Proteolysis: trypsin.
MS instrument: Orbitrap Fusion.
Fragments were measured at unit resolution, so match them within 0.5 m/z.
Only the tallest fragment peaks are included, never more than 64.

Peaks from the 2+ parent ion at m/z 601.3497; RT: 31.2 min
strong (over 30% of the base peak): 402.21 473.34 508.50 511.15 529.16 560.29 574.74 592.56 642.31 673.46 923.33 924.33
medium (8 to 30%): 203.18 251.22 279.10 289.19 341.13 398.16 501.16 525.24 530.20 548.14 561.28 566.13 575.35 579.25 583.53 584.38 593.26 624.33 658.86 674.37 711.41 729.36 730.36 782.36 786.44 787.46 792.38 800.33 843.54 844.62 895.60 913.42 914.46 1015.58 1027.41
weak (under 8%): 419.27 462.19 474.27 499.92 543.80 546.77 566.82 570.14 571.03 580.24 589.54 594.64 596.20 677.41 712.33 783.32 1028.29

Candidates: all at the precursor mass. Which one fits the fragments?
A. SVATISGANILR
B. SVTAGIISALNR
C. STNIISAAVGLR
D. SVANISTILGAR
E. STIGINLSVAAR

B fits best.

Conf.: 99%
Annotation: y2 289.19, b4-H2O 341.13, b5-H2O 398.16, y3 402.21, y4 473.34, y4 isotope 474.27, y10++ 508.50, b6 529.16, b6 isotope 530.20, y5 560.29, y5 isotope 561.28, precursor-H2O++ 592.56, b7-H2O 624.33, b7 642.31, y6 673.46, y6 isotope 674.37, b8-H2O 711.41, b8-H2O isotope 712.33, b8 729.36, b8 isotope 730.36, b9-H2O 782.36, b9-H2O isotope 783.32, y7 786.44, b9 800.33, y8 843.54, y8 isotope 844.62, b10-H2O 895.60, b10 913.42, y9 914.46, y10 1015.58, b11 1027.41, b11 isotope 1028.29